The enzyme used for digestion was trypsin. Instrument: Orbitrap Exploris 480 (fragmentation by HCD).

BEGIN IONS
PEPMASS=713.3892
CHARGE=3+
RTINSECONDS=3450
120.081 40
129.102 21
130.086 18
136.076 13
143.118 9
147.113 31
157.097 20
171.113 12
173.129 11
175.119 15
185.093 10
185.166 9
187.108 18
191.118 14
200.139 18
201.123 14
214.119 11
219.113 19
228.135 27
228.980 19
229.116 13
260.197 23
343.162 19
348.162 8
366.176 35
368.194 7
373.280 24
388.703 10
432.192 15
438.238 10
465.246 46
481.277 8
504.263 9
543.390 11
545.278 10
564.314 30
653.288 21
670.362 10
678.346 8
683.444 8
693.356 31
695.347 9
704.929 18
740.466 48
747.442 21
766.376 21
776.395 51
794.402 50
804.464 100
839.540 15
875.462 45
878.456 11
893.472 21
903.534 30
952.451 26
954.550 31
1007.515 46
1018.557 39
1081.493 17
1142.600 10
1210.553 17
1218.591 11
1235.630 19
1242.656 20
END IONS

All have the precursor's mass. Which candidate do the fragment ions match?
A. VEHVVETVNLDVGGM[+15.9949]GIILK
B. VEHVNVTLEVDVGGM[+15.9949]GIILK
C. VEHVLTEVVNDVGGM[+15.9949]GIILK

A, that is, VEHVVETVNLDVGGM[+15.9949]GIILK.

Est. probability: 0.99
Ions assigned:
* 147.113 = y1+
* 260.197 = y2+
* 373.280 = y3+
* 543.390 = y5+
* 747.442 = y7+
* 804.464 = y8+
* 903.534 = y9+
* 1018.557 = y10+
* 229.116 = b2+
* 366.176 = b3+
* 465.246 = b4+
* 564.314 = b5+
* 693.356 = b6+
* 794.402 = b7+
* 893.472 = b8+
* 1007.515 = b9+
* 504.263 = b9++
* 1235.630 = b11+
* 129.102 = y1-H2O+
* 130.086 = y1-NH3+
* 683.444 = y7-CH4SO+
* 740.466 = y8-CH4SO+
* 839.540 = y9-CH4SO+
* 776.395 = b7-H2O+
* 388.703 = b7-H2O++
* 875.462 = b8-H2O+
* 438.238 = b8-H2O++
* 1218.591 = b11-NH3+
* 201.123 = a2+
* 143.118 = int. GI-CO
* 157.097 = int. VG
* 171.113 = int. GI
* 200.139 = int. NL-CO
* 214.119 = int. VN
* 228.135 = int. NL
* 343.162 = int. NLD